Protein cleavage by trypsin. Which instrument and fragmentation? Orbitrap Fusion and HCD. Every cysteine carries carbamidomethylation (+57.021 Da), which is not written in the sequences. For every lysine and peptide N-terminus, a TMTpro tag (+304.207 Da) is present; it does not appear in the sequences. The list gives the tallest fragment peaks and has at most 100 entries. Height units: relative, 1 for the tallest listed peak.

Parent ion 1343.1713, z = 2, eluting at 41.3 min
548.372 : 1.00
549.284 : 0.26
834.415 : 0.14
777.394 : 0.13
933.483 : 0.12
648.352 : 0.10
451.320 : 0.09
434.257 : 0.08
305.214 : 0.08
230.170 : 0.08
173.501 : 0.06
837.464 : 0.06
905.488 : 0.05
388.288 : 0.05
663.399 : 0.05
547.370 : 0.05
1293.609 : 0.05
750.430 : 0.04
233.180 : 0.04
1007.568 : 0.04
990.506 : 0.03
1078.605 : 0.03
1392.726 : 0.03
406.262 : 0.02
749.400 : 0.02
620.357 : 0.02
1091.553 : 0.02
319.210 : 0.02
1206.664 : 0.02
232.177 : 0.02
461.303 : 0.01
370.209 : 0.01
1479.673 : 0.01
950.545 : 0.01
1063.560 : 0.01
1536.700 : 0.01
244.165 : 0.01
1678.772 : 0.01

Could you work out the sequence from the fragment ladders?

Converting the precursor at m/z 1343.1713 (2+) to neutral mass gives 2684.328 Da.

The y ladder begins at 19.018 (water plus a proton) and is read from the C-terminus:
y1 451.320: +432.302 = K(+304.21)
y2 548.372: +97.052 = P
y3 663.399: +115.027 = D
y4 750.430: +87.031 = S
y5 837.464: +87.034 = S
y6 950.545: +113.081 = L/I
y7 1007.568: +57.023 = G
y8 1078.605: +71.037 = A
y? 1206.664: +128.059 = a gap that fits Q, or A + G (order open)
y? 1392.726: +186.062 = a gap that fits W, or A + D, or E + G (order open)
End of the y ladder to MH+: 1292.61 = a gap (residues unknown)

b series from the N-terminal end, starting value H+ (1.007):
b1 434.257: +433.250 = E with the terminal +304.21
b2 549.284: +115.027 = D
b3 648.352: +99.068 = V
b4 777.394: +129.042 = E
b5 834.415: +57.021 = G
b6 933.483: +99.068 = V
b7 990.506: +57.023 = G
b8 1091.553: +101.047 = T
b10 1293.609: +202.056 = a gap that fits D + S (order open)
b? 1479.673: +186.064 = a gap that fits W, or A + D, or E + G (order open)
b? 1536.700: +57.027 = G
b? 1678.772: +142.072 = possibly A + A

Between the cleavages of b 1536.700 and y 1078.605, by the precursor mass: 71.04 = A

So far the sequence reads EDVEGVGT(202.056 Da)(186.064 Da)GAAGLSSDPK, with masses in place of the unread parts. Each L may be isoleucine.

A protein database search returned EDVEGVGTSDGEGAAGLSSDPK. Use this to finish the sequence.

202.056: SD, 202.059 by calculation
186.064: GE, 186.064 by calculation
Calculated mass 2684.327 Da; observed 2684.328 Da.

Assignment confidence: 99%
Interpreted peaks:
y1: 451.320
y2: 548.372
y3: 663.399
y4: 750.430
y5: 837.464
y6: 950.545
y7: 1007.568
y8: 1078.605
y10: 1206.664
y12: 1392.726
b1: 434.257
b2: 549.284
b3: 648.352
b4: 777.394
b5: 834.415
b6: 933.483
b7: 990.506
b8: 1091.553
b10: 1293.609
b12: 1479.673
b13: 1536.700
b15: 1678.772
a1: 406.262
a3: 620.357
a4: 749.400
a6: 905.488
a8: 1063.560
intact tag: 305.214